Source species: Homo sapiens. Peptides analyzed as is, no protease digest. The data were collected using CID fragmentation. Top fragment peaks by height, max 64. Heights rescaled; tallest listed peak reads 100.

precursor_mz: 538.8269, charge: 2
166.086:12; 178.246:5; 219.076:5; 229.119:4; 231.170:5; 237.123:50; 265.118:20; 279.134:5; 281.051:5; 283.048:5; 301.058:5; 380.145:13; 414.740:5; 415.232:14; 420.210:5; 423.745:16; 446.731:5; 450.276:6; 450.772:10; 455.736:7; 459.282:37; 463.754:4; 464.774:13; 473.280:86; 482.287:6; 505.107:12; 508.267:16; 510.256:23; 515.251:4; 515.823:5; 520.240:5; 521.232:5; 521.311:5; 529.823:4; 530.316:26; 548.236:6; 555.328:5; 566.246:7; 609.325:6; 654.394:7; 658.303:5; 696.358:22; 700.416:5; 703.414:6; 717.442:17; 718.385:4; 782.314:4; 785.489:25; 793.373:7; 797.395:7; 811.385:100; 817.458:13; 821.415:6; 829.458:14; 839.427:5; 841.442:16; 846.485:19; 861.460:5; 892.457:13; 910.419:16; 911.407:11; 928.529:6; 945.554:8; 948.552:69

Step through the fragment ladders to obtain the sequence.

Given a precursor m/z of 538.8269 and a charge of 2+, the neutral mass equals 1075.639 Da.

y series, C-terminal residue first, counted from water plus a proton (19.018):
y2 231.170: +212.152 = a gap (could be L/I + V, in either order)
y4 459.282: +228.112 = a gap (could be D + L/I, or E + V, or M + P, in either order)
y(n) 785.489: +326.207 = an open gap
y(n) 948.552: +163.063 = Y
From the last y ion to the whole peptide (MH+): 128.09 = K

b ladder, read from the N-terminal end, beginning with a proton (1.007):
b(n) 717.442: +716.435 = an open gap
b(n) 846.485: +129.043 = E
b(n) 945.554: +99.069 = V
Remainder from the last b ion to MH+ minus water: 113.08 = L/I

b 717.442 plus y 459.282 differs from the neutral mass plus two protons by 99.07 = V

Reading, N- to C-terminus: KY[gap 326.207]VEVL (unresolved stretches are given as masses). L is written for L/I.

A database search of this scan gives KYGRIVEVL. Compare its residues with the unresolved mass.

GRI weighs 326.207, for the gap of 326.207.
Calculated mass 1075.639 Da; observed 1075.639 Da.

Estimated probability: 99%
Fragment annotation:
mz,ion
473.280,b8++
948.552,y8
459.282,y4
530.316,precursor-NH3++
785.489,y7
846.485,b7
717.442,b6
423.745,b7++
829.458,b7-NH3
415.232,b7-NH3++
945.554,b8
928.529,b8-NH3
231.170,y2
700.416,b6-NH3
414.740,b7-H2O++
529.823,precursor-H2O++
229.119,internal-VE
Likely also present: TYDSVTDKF, 2+, precursor 538.25. Ions: y1 166.086, b2 265.118, b3 380.145, y4 510.256, b5 566.246, y5 609.325, y6 696.358, y7 811.385, b8 910.419